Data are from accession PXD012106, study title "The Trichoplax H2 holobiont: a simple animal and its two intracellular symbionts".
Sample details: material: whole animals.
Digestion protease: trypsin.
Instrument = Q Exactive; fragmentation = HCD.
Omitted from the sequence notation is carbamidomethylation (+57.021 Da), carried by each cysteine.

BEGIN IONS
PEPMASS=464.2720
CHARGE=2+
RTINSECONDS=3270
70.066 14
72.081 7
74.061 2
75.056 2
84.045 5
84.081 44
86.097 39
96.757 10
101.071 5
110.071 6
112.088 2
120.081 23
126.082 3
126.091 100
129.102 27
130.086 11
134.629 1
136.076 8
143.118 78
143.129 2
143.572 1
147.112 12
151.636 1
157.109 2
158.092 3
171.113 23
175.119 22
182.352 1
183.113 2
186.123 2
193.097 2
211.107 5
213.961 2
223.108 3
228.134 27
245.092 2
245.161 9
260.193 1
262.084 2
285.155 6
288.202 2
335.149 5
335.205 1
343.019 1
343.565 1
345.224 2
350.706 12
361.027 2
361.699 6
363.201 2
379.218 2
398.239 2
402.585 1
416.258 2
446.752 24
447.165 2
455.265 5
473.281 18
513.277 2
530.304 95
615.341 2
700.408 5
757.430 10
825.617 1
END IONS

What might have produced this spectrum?
LNINGIQR
Match probability: 85%

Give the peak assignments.
86.097  imm. L/I
228.134  b2
175.119  y1
473.281  y4
350.706  y6++
84.045  imm. Q-NH3
211.107  b2-NH3
455.265  b4
101.071  imm. Q
700.408  y6
158.092  y1-NH3
112.088  imm. R-NH3
157.109  y1-H2O
416.258  y3